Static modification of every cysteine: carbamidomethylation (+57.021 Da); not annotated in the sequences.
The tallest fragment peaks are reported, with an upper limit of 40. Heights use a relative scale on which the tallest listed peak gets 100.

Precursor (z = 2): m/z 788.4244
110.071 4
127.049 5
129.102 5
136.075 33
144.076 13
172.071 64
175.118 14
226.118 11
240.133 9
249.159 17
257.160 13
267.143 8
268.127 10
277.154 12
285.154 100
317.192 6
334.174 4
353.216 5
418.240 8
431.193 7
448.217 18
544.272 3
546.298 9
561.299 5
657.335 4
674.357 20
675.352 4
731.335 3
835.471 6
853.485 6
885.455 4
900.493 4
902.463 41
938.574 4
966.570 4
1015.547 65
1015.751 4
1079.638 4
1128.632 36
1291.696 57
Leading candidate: NGIYIIDLQQTAAR - 99%
PTMs: none
Molecular formula: C69H114N20O22
Calculated mass: 1574.8417 Da
Mass error: -4.7 ppm
Intensity explained: 87%
Bonds covered: 10 of 13
Organism: Nitrospira moscoviensis
Neutral mass: 1574.834 Da
Residues whose order the peaks leave open: N1-G2, D7-L8
Fragment ions: 136.075: imm(Y) | 144.076: a2 | 172.071: b2 | 175.118: y1 | 249.159: internal IY-CO | 257.160: a3 | 267.143: b3-H2O | 268.127: b3-NH3 | 277.154: internal IY | 285.154: b3 | 317.192: y3 | 334.174: internal GIY | 418.240: y4 | 431.193: b4-NH3 | 448.217: b4 | 544.272: b5-NH3 | 546.298: y5 | 561.299: b5 | 657.335: y6-NH3 | 674.357: y6 | 902.463: y8 | 1015.547: y9 | 1128.632: y10 | 1291.696: y11

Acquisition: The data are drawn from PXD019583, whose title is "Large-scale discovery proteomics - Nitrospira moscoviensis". Sample species: Nitrospira moscoviensis. The sample: run type: fraction series; strain: M-1; genome: NZ_CP011801.1; material: cells; medium: NOB mineral salts medium with nitrite; setting: membrane bioreactor, steady state; extract: soluble protein fraction, high pH reversed-phase fractionated; fraction: high pH fraction 8. Enzyme used for proteolysis: trypsin. The data come from Q Exactive.